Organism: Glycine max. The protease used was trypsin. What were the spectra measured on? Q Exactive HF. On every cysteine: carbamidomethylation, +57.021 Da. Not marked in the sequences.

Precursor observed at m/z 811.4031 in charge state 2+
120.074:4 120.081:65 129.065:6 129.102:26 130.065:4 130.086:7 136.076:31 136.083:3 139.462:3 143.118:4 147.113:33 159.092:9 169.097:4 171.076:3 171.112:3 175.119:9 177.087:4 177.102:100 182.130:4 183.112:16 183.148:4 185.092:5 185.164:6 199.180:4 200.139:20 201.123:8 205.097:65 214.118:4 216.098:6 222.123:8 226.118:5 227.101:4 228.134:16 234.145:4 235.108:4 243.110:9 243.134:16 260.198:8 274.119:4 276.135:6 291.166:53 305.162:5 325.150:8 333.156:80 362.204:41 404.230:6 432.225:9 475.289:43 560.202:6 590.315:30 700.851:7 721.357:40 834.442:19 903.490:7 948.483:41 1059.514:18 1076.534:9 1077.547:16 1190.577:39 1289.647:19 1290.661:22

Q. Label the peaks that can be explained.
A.
mz,ion
147.113,y1 +K
234.145,y2 +S
291.166,y3 +G
362.204,y4 +A
475.289,y5 +L
590.315,y6 +D
721.357,y7 +M
834.442,y8 +L
948.483,y9 +N
1076.534,y10 +Q
1190.577,y11 +N
1289.647,y12 +V
205.097,b2 +GF
333.156,b3 +Q
432.225,b4 +V
129.102,y1-H2O
130.086,y1-NH3
1059.514,y10-NH3
700.851,y13-NH3++
177.102,a2
305.162,a3
404.230,a4
129.065,int(AG)
200.139,int(QV-CO)
214.118,int(VN)
216.098,int(AGS)
228.134,int(QV)
243.110,int(NQ)
276.135,int(FQ)
120.081,imm(F)
1290.661,y12 isotope

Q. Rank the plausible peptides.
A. GFQVNQNLMDLAGSK [99%]

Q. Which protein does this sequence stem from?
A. ornithine carbamoyltransferase (LOC100796780, A0A368UI50), residues 296 to 310; the same sequence is also encoded elsewhere (other genes: 1).

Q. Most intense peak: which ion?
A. At m/z 177.102 the ion is a2, which denotes the first 2 residues (GF), charge 1+, minus CO.

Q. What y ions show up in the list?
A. y1, y2, y3, y4, y5, y6, y7, y8, y9, y10, y11 and y12.